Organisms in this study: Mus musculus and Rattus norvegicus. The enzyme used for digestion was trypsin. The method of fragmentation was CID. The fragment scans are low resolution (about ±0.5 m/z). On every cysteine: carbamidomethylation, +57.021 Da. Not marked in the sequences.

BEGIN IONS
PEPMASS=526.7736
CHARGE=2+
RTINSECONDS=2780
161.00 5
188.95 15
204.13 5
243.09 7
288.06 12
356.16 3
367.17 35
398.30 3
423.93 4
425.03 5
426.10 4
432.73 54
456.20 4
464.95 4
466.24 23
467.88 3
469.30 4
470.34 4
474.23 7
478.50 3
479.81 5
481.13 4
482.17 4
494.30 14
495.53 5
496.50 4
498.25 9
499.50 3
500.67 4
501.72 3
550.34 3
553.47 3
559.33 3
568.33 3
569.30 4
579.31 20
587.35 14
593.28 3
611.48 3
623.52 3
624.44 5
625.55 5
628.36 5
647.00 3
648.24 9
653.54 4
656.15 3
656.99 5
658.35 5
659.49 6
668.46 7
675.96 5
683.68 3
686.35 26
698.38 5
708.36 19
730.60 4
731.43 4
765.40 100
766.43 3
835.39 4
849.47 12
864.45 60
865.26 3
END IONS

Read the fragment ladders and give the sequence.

The precursor m/z of 526.7736 at charge 2+ translates to a neutral mass of 1051.533 Da.

Here is the y series, read from the C-terminus and starting from water plus a proton (19.018):
y2 204.13: +185.11 = a gap that could be A + N, or G + K/Q
y3 367.17: +163.04 = Y
y4 466.24: +99.07 = V
y5 579.31: +113.07 = L/I
y6 708.36: +129.05 = E
y7 765.40: +57.04 = G
y8 864.45: +99.05 = V
Last y ion to MH+: 188.09 = a gap that could be G + M, or S + T

b ladder as read from the N-terminus, with a proton (1.007) as the base:
b2 188.95: +187.94 = a gap that could be G + M, or S + T
b3 288.06: +99.11 = V
b(n) 474.23: +186.17 = a gap that could be W, or A + D, or E + G, or S + V
b(n) 587.35: +113.12 = L/I
b(n) 686.35: +99.00 = V
b(n) 849.47: +163.12 = Y
Last b ion to whole peptide (MH+, less water): 185.06 = a gap that could be A + N, or G + K/Q

Sequence with mass gaps: <187.94>VGELVY<185.11>. Leu and Ile weigh the same, so both are written L.

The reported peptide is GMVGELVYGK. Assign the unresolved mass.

187.94: GM, 188.062 by calculation
185.11: GK, 185.116 by calculation
The whole peptide comes to 1051.537 Da, against 1051.533 measured.

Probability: 0.99
Fragment assignments: {"a2": 161.00, "b2": 188.95, "y2": 204.13, "b3": 288.06, "y3": 367.17, "y8++": 432.73, "b5-H2O": 456.20, "y4": 466.24, "b5": 474.23, "y9++": 498.25, "b6-H2O": 569.30, "y5": 579.31, "b6": 587.35, "a7": 658.35, "b7": 686.35, "y6": 708.36, "y7": 765.40, "y7 13C": 766.43, "b8": 849.47, "y8": 864.45, "y8 13C": 865.26}